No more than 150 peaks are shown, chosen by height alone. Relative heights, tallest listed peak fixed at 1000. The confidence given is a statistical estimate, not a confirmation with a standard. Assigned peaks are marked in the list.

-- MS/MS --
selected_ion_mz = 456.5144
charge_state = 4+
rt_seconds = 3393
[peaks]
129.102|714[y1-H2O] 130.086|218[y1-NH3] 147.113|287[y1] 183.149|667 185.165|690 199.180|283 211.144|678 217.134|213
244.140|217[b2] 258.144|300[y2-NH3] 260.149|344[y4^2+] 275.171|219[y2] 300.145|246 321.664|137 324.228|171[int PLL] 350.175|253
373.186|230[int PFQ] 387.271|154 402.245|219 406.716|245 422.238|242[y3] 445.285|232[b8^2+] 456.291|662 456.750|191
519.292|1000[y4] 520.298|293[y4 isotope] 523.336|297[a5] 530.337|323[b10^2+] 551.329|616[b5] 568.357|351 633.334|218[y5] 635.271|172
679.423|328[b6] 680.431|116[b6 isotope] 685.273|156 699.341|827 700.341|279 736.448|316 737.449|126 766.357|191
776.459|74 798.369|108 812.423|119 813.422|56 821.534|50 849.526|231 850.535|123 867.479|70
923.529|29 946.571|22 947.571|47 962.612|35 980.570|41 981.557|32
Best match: RSPPIKPLLGMNPFQK
How sure: 99%
Not ruled out: -
PTMs: none | Monoisotopic mass: 1822.0287 Da | Explained intensity: 44% | Backbone bonds with an ion: 10 of 15 | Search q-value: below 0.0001 | Protein: E1A-binding protein p400 (Ep400, Q8CHI8) | Organism: Mus musculus | Precursor neutral mass: 1822.028 Da

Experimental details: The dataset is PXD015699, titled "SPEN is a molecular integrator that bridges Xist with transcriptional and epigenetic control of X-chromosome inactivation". Taxon: Mus musculus. Recorded for this sample: material: nuclear extract; extract: GFP-trap immunoprecipitate. The digestion used trypsin. MS2 spectra: HCD, acquired on Q Exactive HF-X.